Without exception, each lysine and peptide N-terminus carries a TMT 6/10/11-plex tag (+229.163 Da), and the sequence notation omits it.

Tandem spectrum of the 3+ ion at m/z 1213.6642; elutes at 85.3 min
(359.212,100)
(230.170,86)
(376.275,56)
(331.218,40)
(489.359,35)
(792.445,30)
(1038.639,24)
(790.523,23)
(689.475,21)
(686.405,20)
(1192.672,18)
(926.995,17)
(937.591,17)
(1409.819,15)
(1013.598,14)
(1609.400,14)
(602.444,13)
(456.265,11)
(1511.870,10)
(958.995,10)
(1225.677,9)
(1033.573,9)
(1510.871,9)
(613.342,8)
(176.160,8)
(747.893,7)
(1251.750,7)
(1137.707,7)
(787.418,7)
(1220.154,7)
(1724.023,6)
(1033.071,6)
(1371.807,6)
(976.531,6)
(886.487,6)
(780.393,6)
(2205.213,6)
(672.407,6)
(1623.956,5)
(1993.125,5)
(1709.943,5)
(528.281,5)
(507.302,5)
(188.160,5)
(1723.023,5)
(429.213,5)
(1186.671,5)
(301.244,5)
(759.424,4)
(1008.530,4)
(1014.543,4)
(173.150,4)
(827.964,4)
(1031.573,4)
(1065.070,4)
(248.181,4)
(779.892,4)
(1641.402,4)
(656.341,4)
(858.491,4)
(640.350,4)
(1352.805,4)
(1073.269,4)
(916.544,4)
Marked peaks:
mz,ion
230.170,cleaved tag
331.218,a1
359.212,b1
376.275,y1
429.213,int(PPSF)
456.265,b2
489.359,y2
528.281,int(PPSFV)
602.444,y3
640.350,b4
656.341,int(PPSFVQ)
686.405,b8++
689.475,y4
759.424,a5
787.418,b5
790.523,y5
792.445,b10++
827.964,b11++
858.491,a6
886.487,b6
916.544,int(PSFVQK)
937.591,y6
958.995,b13++
1008.530,b14++
1014.543,b7
1038.639,y7
1065.070,b15++
1137.707,y8
1251.750,y9
1352.805,y10
1371.807,b8
1409.819,y11
1510.871,y12
1511.870,y12 iso1
1623.956,y13
1723.023,y14
1724.023,y14 iso1
Ranking: {"EPPSFVQKPDAM(ox)DVLTGTNVTFTSIIK": "firm"}
Mods: oxidation on M12
Calculated monoisotopic mass: 3637.9886 Da
Protein's organism: Equus caballus
Measured neutral mass: 3637.971 Da

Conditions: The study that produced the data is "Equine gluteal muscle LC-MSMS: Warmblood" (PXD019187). The specimen is from Equus caballus. Conditions of this sample: strain: Warmblood; material: gluteus medius muscle; mixed groups: myofibrillar myopathy and control horses in one TMT10 set; extract: RIPA buffer protein extract, tryptic peptides. Cleavage enzyme: trypsin. Mass spectrometer: Q Exactive HF.